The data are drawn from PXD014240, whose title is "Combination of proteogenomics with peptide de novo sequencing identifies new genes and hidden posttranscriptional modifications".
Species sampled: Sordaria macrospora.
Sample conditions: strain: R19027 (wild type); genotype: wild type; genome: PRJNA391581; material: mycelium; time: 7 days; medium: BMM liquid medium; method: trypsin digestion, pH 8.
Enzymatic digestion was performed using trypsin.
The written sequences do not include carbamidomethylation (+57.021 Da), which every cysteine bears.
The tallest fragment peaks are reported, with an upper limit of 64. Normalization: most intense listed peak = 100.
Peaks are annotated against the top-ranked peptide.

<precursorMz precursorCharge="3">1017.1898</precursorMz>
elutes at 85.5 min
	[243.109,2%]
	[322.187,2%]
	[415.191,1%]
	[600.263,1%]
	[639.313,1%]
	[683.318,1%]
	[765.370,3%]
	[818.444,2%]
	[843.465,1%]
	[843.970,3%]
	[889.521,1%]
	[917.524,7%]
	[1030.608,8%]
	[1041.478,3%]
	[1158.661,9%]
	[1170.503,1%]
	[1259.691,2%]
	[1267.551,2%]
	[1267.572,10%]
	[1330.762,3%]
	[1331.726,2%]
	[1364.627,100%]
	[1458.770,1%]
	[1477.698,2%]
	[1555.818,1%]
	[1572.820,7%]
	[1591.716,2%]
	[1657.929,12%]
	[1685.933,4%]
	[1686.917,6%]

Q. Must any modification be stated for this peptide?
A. None.

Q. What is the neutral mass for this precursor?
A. Applying (m/z − 1.00728) × 3 yields 3048.548 Da.

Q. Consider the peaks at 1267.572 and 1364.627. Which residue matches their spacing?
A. They sit 97.055 apart, and that matches proline (P) (residue mass 97.053).

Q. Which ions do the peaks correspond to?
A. internal QN (243.109), y2 (322.187), internal TAQN (415.191), internal PPEFE (600.263), y5 (765.370), b7 (818.444), b15^2+ (843.465), a8 (889.521), b8 (917.524), b9 (1030.608), y7 (1041.478), b10 (1158.661), y8 (1170.503), b11 (1259.691), y9 (1267.572), b12 (1330.762), y10 (1364.627), y11 (1477.698), b14-NH3 (1555.818), b14 (1572.820), a15 (1657.929), b15 (1685.933)

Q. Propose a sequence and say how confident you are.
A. IRGLYSQVLQTAQNIPPEFEWQEFR (confident, 99%)

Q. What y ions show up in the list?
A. y2, y5, y7, y8, y9, y10 and y11.

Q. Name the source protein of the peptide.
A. PH domain-containing protein (SMACR_06313, A0A8S9A2Y7), residues 249 to 273.